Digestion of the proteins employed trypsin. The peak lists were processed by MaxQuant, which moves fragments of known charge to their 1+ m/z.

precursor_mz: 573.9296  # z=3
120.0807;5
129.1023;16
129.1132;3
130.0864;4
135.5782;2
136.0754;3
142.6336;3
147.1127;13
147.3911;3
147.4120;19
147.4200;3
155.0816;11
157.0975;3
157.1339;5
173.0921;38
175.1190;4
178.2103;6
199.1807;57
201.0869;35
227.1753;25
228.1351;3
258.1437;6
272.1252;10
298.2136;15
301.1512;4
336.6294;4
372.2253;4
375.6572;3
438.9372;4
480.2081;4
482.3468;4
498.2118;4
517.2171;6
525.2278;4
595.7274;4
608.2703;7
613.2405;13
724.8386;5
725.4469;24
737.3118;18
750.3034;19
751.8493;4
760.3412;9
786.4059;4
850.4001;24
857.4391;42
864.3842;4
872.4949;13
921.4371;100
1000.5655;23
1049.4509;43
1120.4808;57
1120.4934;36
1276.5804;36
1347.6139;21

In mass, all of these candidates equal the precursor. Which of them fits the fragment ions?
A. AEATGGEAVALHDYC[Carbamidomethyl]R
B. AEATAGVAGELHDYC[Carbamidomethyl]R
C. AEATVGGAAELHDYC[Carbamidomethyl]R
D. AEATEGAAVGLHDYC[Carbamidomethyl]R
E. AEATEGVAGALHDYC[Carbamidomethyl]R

Answer: B (AEATAGVAGELHDYC[Carbamidomethyl]R). How many b and y ions match? 10 for A, 14 for B, 10 for C, 10 for D and 10 for E.

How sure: high, 99%
What each peak is: 175.1190 -> y1, 498.2118 -> y3, 613.2405 -> y4, 750.3034 -> y5, 375.6572 -> y5^2, 1049.4509 -> y8, 525.2278 -> y8^2, 1120.4808 -> y9, 1276.5804 -> y11, 1347.6139 -> y12, 724.8386 -> y13^2, 760.3412 -> y14^2, 201.0869 -> b2, 272.1252 -> b3, 751.8493 -> y14-NH3^2, 173.0921 -> a2, 228.1351 -> int AGV, 301.1512 -> int ATAG, 129.1132 -> imm. R, 136.0754 -> imm. Y